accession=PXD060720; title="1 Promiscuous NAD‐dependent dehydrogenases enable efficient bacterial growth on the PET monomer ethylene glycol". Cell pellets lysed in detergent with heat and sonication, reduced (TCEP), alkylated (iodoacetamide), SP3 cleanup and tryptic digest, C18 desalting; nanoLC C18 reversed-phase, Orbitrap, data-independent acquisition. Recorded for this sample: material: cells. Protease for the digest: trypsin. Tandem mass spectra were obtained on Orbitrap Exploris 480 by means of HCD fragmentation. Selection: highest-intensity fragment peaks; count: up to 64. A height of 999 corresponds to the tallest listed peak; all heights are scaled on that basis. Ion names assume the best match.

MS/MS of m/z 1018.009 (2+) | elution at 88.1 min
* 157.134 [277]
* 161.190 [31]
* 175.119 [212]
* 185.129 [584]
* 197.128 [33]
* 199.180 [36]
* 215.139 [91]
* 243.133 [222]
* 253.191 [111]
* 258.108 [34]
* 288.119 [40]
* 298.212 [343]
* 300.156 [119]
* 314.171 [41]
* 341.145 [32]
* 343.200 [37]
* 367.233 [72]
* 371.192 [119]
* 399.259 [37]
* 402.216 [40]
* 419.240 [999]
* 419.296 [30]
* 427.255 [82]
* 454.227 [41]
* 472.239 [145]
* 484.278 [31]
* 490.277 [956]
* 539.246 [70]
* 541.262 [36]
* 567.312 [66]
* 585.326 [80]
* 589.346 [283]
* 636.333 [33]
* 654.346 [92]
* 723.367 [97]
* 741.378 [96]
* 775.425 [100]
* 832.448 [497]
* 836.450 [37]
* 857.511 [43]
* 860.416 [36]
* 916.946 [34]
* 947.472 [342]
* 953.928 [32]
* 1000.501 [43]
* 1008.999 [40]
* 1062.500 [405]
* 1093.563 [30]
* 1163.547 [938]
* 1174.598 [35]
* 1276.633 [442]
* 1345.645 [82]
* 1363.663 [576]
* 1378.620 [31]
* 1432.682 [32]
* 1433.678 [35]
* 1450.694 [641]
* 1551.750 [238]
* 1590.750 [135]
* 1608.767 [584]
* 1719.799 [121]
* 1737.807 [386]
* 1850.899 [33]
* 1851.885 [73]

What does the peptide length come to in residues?
Length: 19 residues.

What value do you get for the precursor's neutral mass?
Using (m/z − 1.00728) × 2, the mass is 2034.003 Da.

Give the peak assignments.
{"y3": 419.240, "y4": 490.277, "y10": 1163.547, "y13": 1450.694, "b2": 185.129, "y15": 1608.767, "y12": 1363.663, "y7": 832.448, "y11": 1276.633, "y9": 1062.500, "y16": 1737.807, "b3": 298.212, "y8": 947.472, "y5": 589.346, "a2": 157.134, "y14": 1551.750, "int IE": 243.133, "y1": 175.119, "y15-H2O": 1590.750, "y16-H2O": 1719.799, "int IEG": 300.156, "y6": 775.425, "b8-H2O": 741.378, "b7-H2O": 654.346, "int LT": 215.139, "b4": 427.255, "y12-H2O": 1345.645, "b6": 585.326, "b6-H2O": 567.312, "precursor-H2O²⁺": 1008.999, "int EGT": 288.119, "y3-NH3": 402.216, "a4": 399.259, "y13-NH3": 1433.678, "y17-H2O²⁺": 916.946, "int LT-H2O": 197.128, "y17": 1850.899, "y13-H2O": 1432.682, "b5": 484.278}

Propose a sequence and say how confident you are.
#1 ALIEGTSSLTDDGWVAPFR: 99%

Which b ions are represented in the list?
b2, b3, b4, b5 and b6.

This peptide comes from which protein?
Probable sugar-binding periplasmic protein (Pden_2472, A1B4W5), residues 208 to 226.